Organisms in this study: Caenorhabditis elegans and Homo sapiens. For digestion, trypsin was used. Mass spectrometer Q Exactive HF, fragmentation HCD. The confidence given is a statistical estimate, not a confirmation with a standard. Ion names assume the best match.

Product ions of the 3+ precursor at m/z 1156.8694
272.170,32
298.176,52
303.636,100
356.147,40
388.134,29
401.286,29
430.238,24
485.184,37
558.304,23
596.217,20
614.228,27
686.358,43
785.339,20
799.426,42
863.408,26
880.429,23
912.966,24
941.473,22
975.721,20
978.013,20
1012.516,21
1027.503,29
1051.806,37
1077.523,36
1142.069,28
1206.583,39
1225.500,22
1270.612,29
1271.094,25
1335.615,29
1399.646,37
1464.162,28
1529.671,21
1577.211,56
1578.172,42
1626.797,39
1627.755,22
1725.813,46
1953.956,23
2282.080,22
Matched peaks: 272.170 y2; 298.176 b3-18; 356.147 PEE internal; 388.134 EEE internal; 430.238 y4; 485.184 PEEE internal; 558.304 y5; 614.228 PEEEE internal; 686.358 y6; 863.408 y7-17; 880.429 y7; 912.966 y15^2; 941.473 y16^2; 1012.516 y18^2; 1027.503 y8; 1051.806 y27^3; 1270.612 y22^2; 1399.646 y24^2; 1464.162 y25^2; 1577.211 y27^2; 1626.797 y13; 2282.080 y20
Possible peptides:
1) TTIPEEEEEEEEAAGVVVEEELFH[Carbamidomethyl]QQGTPR (very likely)
Modifications: carbamidomethylation on H24
Precursor error: +0.3 ppm
Share of listed intensity explained: 54%
Backbone bonds with an ion: 15 of 29
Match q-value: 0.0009
Species: Homo sapiens
Neutral mass: 3467.586 Da
Stretches of unproven order: T1-I3, P4-E5, V18-L22, G27-T28, P29-R30